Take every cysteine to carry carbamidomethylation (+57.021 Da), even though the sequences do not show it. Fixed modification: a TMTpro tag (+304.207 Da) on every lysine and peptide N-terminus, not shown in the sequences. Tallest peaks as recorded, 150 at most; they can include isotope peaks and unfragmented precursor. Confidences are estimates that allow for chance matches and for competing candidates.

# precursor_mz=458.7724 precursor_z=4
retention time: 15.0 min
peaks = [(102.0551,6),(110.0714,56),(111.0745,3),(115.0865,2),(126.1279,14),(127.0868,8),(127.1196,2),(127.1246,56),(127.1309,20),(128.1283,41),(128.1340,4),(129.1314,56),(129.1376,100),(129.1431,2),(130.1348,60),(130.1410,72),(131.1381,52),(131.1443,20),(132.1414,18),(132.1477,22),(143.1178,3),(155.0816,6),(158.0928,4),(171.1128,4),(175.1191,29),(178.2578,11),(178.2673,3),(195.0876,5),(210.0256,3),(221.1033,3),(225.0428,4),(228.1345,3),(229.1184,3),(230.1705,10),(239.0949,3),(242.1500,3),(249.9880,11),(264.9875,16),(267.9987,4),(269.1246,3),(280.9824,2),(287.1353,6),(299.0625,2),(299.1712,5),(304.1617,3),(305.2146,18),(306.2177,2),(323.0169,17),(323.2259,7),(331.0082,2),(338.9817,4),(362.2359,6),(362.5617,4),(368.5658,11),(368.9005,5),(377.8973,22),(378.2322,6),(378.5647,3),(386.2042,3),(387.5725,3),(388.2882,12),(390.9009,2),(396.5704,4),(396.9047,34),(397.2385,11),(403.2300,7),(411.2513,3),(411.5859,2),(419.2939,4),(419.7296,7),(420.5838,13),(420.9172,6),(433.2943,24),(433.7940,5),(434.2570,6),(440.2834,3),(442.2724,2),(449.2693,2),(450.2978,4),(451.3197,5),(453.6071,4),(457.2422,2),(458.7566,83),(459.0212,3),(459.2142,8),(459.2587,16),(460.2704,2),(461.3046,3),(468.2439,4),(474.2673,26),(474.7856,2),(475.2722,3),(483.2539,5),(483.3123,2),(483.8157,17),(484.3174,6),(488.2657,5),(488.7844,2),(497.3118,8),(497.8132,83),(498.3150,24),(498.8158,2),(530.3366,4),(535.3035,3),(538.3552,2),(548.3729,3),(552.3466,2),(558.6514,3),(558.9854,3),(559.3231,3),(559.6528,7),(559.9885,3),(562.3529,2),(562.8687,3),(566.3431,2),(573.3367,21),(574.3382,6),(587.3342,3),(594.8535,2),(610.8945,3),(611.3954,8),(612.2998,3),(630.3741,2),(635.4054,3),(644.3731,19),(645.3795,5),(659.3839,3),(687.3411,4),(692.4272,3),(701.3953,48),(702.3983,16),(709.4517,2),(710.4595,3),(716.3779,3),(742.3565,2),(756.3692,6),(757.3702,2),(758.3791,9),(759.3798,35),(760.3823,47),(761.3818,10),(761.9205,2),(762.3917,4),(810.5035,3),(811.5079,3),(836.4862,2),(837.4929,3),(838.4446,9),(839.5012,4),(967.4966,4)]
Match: GAKEHGAVAVER
Reliability: confident
Modified residues: only the fixed ones
Elemental formula: C67[13C]14H136N20[15N]4O23
Matched intensity: 66%
Bond coverage: 10 of 11
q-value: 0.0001
Protein match: NSFL1 cofactor p47 (Nsfl1c, Q9CZ44)
Residues: 125-136
Species: Mus musculus
Residues whose order the peaks leave open: A2-K3
Ions assigned: 102.0551 -> E immonium, 110.0714 -> H immonium, 111.0745 -> H immonium isotope, 126.1279 -> reporter ion, 127.1196 -> reporter ion, 127.1246 -> reporter ion, 127.1309 -> reporter ion, 128.1283 -> reporter ion, 128.1340 -> reporter ion, 129.1314 -> reporter ion, 129.1376 -> reporter ion, 129.1431 -> reporter ion, 130.1348 -> reporter ion, 130.1410 -> reporter ion, 131.1381 -> reporter ion, 131.1443 -> reporter ion, 132.1414 -> reporter ion, 132.1477 -> reporter ion, 143.1178 -> int. AV-CO, 158.0928 -> y1-NH3, 171.1128 -> int. AV, 175.1191 -> y1, 195.0876 -> int. HG, 228.1345 -> int. GAV, 229.1184 -> int. VE, 242.1500 -> int. AVA, 287.1353 -> y2-NH3, 299.1712 -> int. GAVA, 304.1617 -> y2, 305.2146 -> cleaved tag, 306.2177 -> cleaved tag isotope, 362.2359 -> b1, 377.8973 -> b5+++, 378.2322 -> b5+++ isotope, 378.5647 -> b5+++ 2nd isotope, 386.2042 -> y3-NH3, 396.9047 -> b6+++, 397.2385 -> b6+++ isotope, 403.2300 -> y3, 419.7296 -> y8++, 420.5838 -> b7+++, 420.9172 -> b7+++ isotope, 433.2943 -> b3++, 433.7940 -> b3++ isotope, 453.6071 -> b8+++, 474.2673 -> y4, 475.2722 -> y4 isotope, 497.8132 -> b4++, 498.3150 -> b4++ isotope, 498.8158 -> b4++ 2nd isotope, 562.3529 -> int. KE, 566.3431 -> b5++, 573.3367 -> y5, 574.3382 -> y5 isotope, 594.8535 -> b6++, 630.3741 -> b7++, 644.3731 -> y6, 645.3795 -> y6 isotope, 701.3953 -> y7, 702.3983 -> y7 isotope, 967.4966 -> y9

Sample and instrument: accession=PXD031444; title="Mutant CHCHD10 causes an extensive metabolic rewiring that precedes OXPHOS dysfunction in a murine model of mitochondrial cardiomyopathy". Species: Mus musculus. Conditions of this sample: material: heart. Protease: trypsin. Which instrument and fragmentation? Orbitrap Fusion Lumos and HCD.